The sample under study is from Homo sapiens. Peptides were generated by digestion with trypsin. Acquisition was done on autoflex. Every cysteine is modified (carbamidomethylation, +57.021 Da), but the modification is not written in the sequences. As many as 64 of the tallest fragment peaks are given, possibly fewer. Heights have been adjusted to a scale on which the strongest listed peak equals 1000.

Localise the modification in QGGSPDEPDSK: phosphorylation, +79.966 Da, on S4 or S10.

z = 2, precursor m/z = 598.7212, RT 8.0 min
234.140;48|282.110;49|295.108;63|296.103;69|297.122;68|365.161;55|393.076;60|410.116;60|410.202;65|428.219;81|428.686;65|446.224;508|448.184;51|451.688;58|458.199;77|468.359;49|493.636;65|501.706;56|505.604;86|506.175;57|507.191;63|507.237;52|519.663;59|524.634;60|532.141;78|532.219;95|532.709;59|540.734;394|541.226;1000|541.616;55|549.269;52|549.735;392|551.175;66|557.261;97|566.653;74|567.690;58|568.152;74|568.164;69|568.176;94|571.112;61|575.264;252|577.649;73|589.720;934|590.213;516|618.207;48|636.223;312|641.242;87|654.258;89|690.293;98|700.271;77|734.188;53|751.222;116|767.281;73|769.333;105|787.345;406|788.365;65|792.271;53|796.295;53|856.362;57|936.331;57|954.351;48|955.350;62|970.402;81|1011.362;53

Supporting ion data: y4 at 446.224, y5 at 575.264 and y7 at 787.345. Fit: S4, not S10. Answer: S4 (QGGS[Phospho]PDEPDSK).

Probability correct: 99%
Assignments: 393.08 is b4-NH3 | 428.22 is y4-H2O | 428.69 is y8-H3PO4^2 | 446.22 is y4 | 549.74 is precursor-H3PO4^2 | 557.26 is y5-H2O | 575.26 is y5 | 589.72 is precursor-H2O^2 | 590.21 is precursor-NH3^2 | 641.24 is int PDEPDS | 690.29 is y6 | 751.22 is b7 | 769.33 is y7-H2O | 787.35 is y7 | 856.36 is y8-H3PO4 | 936.33 is y8-H2O | 954.35 is y8 | 970.40 is y10-H3PO4 | 1011.36 is y9